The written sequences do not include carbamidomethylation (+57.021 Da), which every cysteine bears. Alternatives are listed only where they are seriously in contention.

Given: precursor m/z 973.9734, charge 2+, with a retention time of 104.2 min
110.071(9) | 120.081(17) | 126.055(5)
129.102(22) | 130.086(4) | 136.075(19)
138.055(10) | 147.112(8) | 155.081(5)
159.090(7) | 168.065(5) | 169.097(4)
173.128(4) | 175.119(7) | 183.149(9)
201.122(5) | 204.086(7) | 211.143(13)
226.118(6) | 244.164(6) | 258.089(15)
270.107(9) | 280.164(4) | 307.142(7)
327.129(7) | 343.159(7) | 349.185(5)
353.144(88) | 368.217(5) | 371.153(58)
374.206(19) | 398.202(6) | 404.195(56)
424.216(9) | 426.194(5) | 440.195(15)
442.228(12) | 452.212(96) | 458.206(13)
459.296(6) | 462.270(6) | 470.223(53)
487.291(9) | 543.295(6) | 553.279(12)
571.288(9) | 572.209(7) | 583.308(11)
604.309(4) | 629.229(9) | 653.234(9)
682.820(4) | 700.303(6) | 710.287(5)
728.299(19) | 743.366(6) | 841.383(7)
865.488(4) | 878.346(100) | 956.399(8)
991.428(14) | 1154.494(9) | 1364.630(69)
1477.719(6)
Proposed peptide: [Delta:H(2)C(2)]-AGDTVIPLYIPQCGECK
ID confidence: 0.90
PTMs: an acetaldehyde adduct on the N-terminus
Calculated mass: 1945.9278 Da
Mass error: +2.3 ppm
Cleavages seen: 11 of 16
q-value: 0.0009
Protein: Alcohol dehydrogenase class-3 (ADH5, P11766)
Residues the ladder does not order: A1-G2, P7-L8, P11-Q12, C13-E15
Annotated peaks:
129.102,y1-H2O
130.086,y1-NH3
136.075,immonium Y
147.112,y1
155.081,b2
173.128,internal-TV-CO
183.149,internal-IP-CO
201.122,internal-TV
211.143,internal-IP
226.118,internal-PQ
270.107,b3
307.142,y2
343.159,a4
353.144,b4-H2O
371.153,b4
374.206,internal-PLY
442.228,a5
452.212,b5-H2O
470.223,b5
487.291,internal-IPLY
572.209,internal-PQCGE
583.308,b6
653.234,y5
682.820,y11^2+
878.346,y7
991.428,y8
1154.494,y9
1364.630,y11
1477.719,y12

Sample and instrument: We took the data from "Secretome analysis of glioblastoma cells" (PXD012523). Taxonomy: Homo sapiens. The study asks which proteins glioblastoma cells secrete under hypoxia in a PERK-dependent way. Conditioned serum-free media from LN308 cells were collected after 72 h under hypoxia or normoxia, with or without the PERK inhibitor GSK2606414, and analysed by label-free shotgun proteomics. Experimental condition: strain: LN308 glioblastoma cell line; material: conditioned medium (secretome); medium: serum-free DMEM; extract: ethanol-precipitated proteins, tryptic digest. The proteins were cleaved with trypsin. Which instrument and fragmentation? Q Exactive and HCD.